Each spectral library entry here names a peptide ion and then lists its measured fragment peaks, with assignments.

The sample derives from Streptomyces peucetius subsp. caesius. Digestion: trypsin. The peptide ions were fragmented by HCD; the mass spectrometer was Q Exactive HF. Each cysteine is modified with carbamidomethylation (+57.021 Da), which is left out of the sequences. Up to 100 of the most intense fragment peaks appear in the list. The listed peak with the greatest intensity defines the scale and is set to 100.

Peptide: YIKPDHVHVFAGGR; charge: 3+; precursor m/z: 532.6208
110.072, 53% (imm H)
116.071, 4%
119.049, 8%
120.081, 7% (imm F)
124.040, 6%
129.102, 100%
129.113, 6% (imm R)
130.087, 8%
136.076, 98% (imm Y)
136.088, 5%
138.092, 4%
141.103, 4%
143.117, 4%
147.113, 9%
158.092, 6% (y1-NH3)
159.113, 17%
171.113, 6%
173.549, 4%
175.119, 32% (y1)
183.112, 8%
185.685, 5%
187.108, 14%
195.077, 6%
201.123, 50%
204.139, 5%
209.140, 19% (int. HV-CO)
215.141, 5%
225.173, 5%
229.119, 18%
237.134, 25% (int. HV)
242.187, 5% (int. IK)
249.160, 67% (a2)
253.096, 4%
257.213, 4%
262.663, 4%
289.161, 7% (y3)
290.147, 15%
301.494, 9%
301.533, 8%
323.173, 7%
332.136, 6%
336.279, 5%
341.182, 8% (int. KPD)
343.172, 5% (y4-NH3)
350.146, 26% (int. PDH)
357.688, 6%
360.199, 14% (y4)
372.202, 14% (y7 2+)
372.699, 6%
380.156, 5%
390.208, 5%
416.263, 7%
421.218, 7%
449.215, 12% (int. PDHV)
490.265, 26% (y9 2+)
490.759, 6%
507.269, 62% (y5)
515.265, 6%
523.802, 6%
547.776, 9% (y10 2+)
552.766, 6%
577.315, 8%
586.271, 6% (int. PDHVH)
587.294, 17% (y11-H2O 2+)
587.805, 5%
596.304, 25% (y11 2+)
597.294, 5%
606.338, 45% (y6)
622.307, 6%
651.840, 6% (y12-NH3 2+)
660.348, 19% (y12 2+)
685.345, 5% (int. PDHVHV)
714.380, 5%
723.354, 13%
743.396, 80% (y7)
777.388, 8%
834.421, 8%
836.435, 17% (b7-NH3)
842.466, 22% (y8)
853.460, 7% (b7)
859.446, 4%
876.460, 6%
933.452, 4%
951.459, 11%
979.521, 14% (y9)
980.493, 5%
1094.546, 7% (y10)
1206.328, 5%
Chance of being right: 99%

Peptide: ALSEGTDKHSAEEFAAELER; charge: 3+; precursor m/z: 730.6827
157.134, 100% (a2)
158.092, 4% (y1-NH3)
159.076, 6% (int. GT)
171.076, 5%
175.119, 21% (y1)
183.114, 4% (int. LS-H2O)
185.129, 43% (b2)
189.086, 14% (int. SE-CO)
201.123, 5% (int. LS)
217.082, 18% (int. SE)
224.160, 19%
225.097, 5% (int. HS)
226.119, 6%
231.124, 20%
235.143, 5%
244.130, 4% (int. DK)
254.149, 10% (b3-H2O)
256.093, 5% (int. SEG-H2O)
272.160, 11% (b3)
274.103, 6% (int. SEG)
301.501, 9%
304.162, 6% (y2)
342.818, 3%
400.220, 5% (y3-NH3)
402.196, 6% (int. GTDK)
417.249, 22% (y3)
418.247, 5%
490.174, 5%
508.232, 4%
513.742, 6% (b10 2+)
514.915, 4%
515.873, 4%
521.244, 11%
528.278, 4% (y4-H2O)
546.287, 12% (y4)
617.327, 42% (y5)
650.284, 7%
669.314, 4% (b13-H2O 2+)
679.310, 4%
685.819, 4% (y12-H2O 2+)
688.363, 44% (y6)
694.820, 12% (y12 2+)
732.426, 18%
737.323, 13%
758.870, 9% (y13 2+)
797.359, 4%
816.383, 7% (y14 2+)
826.380, 5%
835.432, 32% (y7)
877.394, 4%
886.416, 5% (y16-H2O 2+)
895.419, 18% (y16 2+)
921.431, 7% (b9-H2O)
951.440, 7% (y17-NH3 2+)
955.422, 4%
960.430, 6%
964.479, 21% (y8)
965.469, 11%
994.452, 12% (y18-H2O 2+)
1003.456, 33% (y18 2+)
1093.517, 20% (y9)
1164.563, 24% (y10)
1165.548, 15%
1251.589, 39% (y11)
1253.568, 8%
1388.643, 28% (y12)
1656.197, 4%
Chance of being right: 99%